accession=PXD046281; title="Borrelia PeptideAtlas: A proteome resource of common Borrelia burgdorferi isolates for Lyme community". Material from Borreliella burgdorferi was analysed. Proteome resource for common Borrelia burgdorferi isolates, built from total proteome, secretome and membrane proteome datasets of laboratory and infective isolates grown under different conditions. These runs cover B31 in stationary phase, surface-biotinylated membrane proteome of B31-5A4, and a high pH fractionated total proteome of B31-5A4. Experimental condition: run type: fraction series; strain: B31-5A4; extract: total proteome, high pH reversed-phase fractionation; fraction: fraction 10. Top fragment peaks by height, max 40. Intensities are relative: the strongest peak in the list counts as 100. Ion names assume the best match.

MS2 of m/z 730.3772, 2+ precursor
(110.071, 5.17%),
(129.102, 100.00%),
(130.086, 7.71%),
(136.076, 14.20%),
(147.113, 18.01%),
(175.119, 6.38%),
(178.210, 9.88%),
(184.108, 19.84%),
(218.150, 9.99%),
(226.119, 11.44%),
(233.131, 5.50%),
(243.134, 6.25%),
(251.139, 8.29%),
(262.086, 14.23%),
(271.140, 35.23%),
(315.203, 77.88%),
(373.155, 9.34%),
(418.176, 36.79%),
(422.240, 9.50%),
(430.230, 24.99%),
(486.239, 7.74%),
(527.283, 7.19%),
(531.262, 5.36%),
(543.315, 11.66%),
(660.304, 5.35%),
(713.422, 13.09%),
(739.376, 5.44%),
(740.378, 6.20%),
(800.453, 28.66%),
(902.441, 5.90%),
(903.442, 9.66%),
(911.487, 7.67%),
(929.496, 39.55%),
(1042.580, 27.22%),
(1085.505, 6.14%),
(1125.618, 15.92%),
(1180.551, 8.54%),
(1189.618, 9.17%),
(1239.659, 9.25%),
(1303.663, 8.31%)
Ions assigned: no ion series assigned
Sequence: unknown